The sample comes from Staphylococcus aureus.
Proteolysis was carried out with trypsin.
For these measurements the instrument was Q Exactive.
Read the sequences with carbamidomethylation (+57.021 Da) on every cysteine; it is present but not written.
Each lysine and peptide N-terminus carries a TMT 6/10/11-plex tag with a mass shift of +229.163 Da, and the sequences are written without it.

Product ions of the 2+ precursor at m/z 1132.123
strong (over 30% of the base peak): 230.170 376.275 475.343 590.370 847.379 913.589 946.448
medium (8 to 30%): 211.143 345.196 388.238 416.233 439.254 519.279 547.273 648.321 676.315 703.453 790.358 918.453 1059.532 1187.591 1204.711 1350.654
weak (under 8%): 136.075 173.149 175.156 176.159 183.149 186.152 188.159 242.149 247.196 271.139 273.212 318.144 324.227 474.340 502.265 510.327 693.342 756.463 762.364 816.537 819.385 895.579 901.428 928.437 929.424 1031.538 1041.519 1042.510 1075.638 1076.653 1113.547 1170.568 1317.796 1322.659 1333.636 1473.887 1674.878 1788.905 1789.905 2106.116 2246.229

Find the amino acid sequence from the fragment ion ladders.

The precursor sits at m/z 1132.123 with charge 2+, so the neutral mass is 2262.231 Da.

Reading the y ions from the C-terminus, with water plus a proton (19.018) as the start:
y1 376.275: +357.257 = K(+229.16)
y2 475.343: +99.068 = V
y3 590.370: +115.027 = D
y4 703.453: +113.083 = L/I
y5 816.537: +113.084 = L/I
y6 913.589: +97.052 = P
y7 1076.653: +163.064 = Y
y? 1204.711: +128.058 = maybe Q, or A + G; order not shown
y? 1317.796: +113.085 = L/I
y? 1473.887: +156.091 = maybe R, or G + V; order not shown
Delta mass, final y ion to intact peptide (MH+): 789.35 = a gap, not read here

Reading from the N-terminal end, the b series starts at a proton (1.007):
b1 345.196: +344.189 = D with the terminal +229.16
b2 416.233: +71.037 = A
b3 547.273: +131.040 = M
b4 676.315: +129.042 = E
b5 790.358: +114.043 = N
b6 847.379: +57.021 = G
b7 946.448: +99.069 = V
b8 1059.532: +113.084 = L/I
b? 1187.591: +128.059 = maybe Q, or A + G; order not shown
b? 1350.654: +163.063 = Y
b? 1788.905: +438.251 = a gap, not read here
Subtracting water and the last b ion from MH+: 456.32 = maybe K(+229.16) + V; order not shown

Putting the steps together: DAMENGVL<128.059>YPLLDVK. This is not a full sequence. Mass does not tell L from I, so L stands for either.

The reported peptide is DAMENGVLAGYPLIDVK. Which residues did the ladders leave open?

128.059 Da is AG, whose residues add up to 128.059.
Calculated mass 2262.234 Da; observed 2262.231 Da.

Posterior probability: 0.99
Annotation:
  475.343 y(2)
  376.275 y(1)
  913.589 y(6)
  946.448 b(7)
  230.170 cleaved tag
  847.379 b(6)
  590.370 y(3)
  345.196 b(1)
  416.233 b(2)
  1059.532 b(8)
  676.315 b(4)
  547.273 b(3)
  918.453 a(7)
  790.358 b(5)
  1187.591 b(10)
  703.453 y(4)
  439.254 PLID internal
  388.238 a(2)
  1350.654 b(11)
  1204.711 y(9)
  648.321 a(4)
  519.279 a(3)
  211.143 PL internal
  1317.796 y(10)
  1322.659 a(11)
  136.075 imm Y
  1076.653 y(7)
  183.149 PL-CO internal
  929.424 b(7)-NH3
  762.364 a(5)
  1042.510 b(8)-NH3
  819.385 a(6)
  324.227 PLI internal
  816.537 y(5)
  1170.568 b(10)-NH3
  928.437 b(7)-H2O
  1031.538 a(8)
  1113.547 b(9)-NH3
  1333.636 b(11)-NH3
  242.149 LAG internal
  895.579 y(6)-H2O
  1473.887 y(12)
  1041.519 b(8)-H2O
  271.139 NGV internal
  318.144 GYP internal
  1788.905 b(15)